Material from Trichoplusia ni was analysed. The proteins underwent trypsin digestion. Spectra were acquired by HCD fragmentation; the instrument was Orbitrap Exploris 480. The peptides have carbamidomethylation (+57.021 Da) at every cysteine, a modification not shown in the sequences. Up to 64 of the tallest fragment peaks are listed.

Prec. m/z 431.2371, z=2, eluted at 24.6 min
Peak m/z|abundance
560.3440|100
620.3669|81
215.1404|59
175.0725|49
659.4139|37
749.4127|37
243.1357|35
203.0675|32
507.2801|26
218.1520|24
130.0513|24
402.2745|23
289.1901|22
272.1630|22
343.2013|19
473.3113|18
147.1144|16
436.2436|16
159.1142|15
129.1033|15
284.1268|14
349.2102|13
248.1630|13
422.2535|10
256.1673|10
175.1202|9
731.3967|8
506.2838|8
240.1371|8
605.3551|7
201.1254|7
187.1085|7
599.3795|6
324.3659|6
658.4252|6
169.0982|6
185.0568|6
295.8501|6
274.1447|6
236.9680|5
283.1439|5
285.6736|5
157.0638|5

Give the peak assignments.
y_1 at 147.1144, y_2 at 218.1520, y_3 at 289.1901, y_4 at 402.2745, y_5 at 473.3113, y_6 at 560.3440, y_7 at 659.4139, b_2 at 203.0675, y_1-18 at 129.1033, y_2-17 at 201.1254, y_3-17 at 272.1630, b_2-18 at 185.0568, b_3-18 at 284.1268, a_2 at 175.0725, a_3 at 274.1447, int(SV-28) at 159.1142, int(SV-18) at 169.0982, int(SV) at 187.1085, int(ALA) at 256.1673, int(SALA) at 343.2013

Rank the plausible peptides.
DSVSALAAK, very high

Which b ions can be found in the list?
b2.

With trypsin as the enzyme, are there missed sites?
No.